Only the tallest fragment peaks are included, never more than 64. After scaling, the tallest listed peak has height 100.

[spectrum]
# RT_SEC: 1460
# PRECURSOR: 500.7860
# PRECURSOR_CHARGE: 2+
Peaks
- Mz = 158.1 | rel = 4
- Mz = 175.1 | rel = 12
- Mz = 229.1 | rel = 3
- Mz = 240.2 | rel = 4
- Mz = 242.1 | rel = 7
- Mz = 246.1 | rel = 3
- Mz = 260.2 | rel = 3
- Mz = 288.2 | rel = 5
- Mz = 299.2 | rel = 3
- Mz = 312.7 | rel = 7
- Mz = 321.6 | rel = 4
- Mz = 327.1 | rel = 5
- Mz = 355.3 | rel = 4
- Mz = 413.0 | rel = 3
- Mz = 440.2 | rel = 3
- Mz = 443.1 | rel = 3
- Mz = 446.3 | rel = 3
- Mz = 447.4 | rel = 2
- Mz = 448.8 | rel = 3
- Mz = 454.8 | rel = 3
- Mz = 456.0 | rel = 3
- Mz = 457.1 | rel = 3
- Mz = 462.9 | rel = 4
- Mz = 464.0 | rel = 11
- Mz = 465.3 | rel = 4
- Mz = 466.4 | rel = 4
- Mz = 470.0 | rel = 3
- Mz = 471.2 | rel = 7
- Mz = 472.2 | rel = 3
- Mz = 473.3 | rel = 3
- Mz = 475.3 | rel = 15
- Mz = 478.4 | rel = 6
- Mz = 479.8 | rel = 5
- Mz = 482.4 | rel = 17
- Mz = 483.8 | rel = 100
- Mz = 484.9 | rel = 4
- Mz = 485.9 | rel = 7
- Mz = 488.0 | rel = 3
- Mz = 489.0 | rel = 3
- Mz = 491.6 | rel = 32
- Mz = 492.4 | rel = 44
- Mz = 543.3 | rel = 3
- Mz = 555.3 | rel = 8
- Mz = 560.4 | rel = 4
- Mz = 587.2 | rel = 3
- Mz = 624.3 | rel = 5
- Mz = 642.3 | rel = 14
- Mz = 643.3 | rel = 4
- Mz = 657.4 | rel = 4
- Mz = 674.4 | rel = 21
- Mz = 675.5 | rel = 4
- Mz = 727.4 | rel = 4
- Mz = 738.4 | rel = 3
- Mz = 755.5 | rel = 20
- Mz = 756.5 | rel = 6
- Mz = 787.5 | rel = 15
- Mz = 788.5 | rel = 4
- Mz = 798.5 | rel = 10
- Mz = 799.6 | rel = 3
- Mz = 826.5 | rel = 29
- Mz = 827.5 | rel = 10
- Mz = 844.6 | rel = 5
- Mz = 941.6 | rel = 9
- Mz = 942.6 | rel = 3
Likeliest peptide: (+57.02)-RLNNSLAR [more likely than not]
Assigned peaks: y1 (175.1); y2 (246.1); y4 (446.3); y5 (560.4); y6 (674.4); y7 (787.5); b2 (327.1); b4 (555.3); b5 (642.3); b6 (755.5); b7 (826.5); y1-NH3 (158.1); y2-NH3 (229.1); y5-NH3 (543.3); y6-NH3 (657.4); b5-H2O (624.3); b6-NH3 (738.4); a2 (299.2); a6 (727.4); a7 (798.5); p-H2O 2+ (491.6); b5 isotope (643.3); y6 isotope (675.5); b6 isotope (756.5); y7 isotope (788.5); b7 isotope (827.5)

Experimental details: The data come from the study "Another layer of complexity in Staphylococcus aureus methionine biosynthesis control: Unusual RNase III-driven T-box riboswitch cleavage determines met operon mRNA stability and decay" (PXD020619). Organism: Staphylococcus aureus subsp. aureus str. Newman. The digest was prepared with trypsin. Fragmentation was done with CID. Fragments were measured at unit resolution, so match them within 0.5 m/z.